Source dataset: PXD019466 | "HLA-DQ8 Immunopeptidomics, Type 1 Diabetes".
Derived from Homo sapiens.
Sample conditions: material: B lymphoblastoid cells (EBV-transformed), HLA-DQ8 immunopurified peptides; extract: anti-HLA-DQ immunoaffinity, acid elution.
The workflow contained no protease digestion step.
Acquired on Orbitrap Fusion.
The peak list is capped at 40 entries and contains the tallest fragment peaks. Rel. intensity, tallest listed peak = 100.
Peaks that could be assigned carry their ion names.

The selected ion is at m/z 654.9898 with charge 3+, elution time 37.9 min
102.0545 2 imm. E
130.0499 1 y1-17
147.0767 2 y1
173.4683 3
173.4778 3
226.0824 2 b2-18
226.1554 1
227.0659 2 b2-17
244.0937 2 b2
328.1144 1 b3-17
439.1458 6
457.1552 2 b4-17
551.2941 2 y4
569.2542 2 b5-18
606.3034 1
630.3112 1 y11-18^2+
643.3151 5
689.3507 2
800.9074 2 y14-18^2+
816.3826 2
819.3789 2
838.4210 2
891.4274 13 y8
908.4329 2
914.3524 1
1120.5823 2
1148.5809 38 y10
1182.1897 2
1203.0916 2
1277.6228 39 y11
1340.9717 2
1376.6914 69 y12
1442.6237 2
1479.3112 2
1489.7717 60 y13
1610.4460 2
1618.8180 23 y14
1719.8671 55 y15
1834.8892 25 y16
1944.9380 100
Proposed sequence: QDTELVETRPAGDRTFQ (secure, 99%)
Modifications: none | Calculated mass: 1961.9443 Da | Error: +1.7 ppm | Share of listed intensity explained: 70% | Bonds covered: 10 of 16 | From protein: HLA class I histocompatibility antigen, B alpha chain (HLA-B, P01889) | Protein positions: 250-266 | Organism: Homo sapiens | Observed mass: 1961.948 Da | Residues the ladder does not order: T8-R9, P10-D13, R14-F16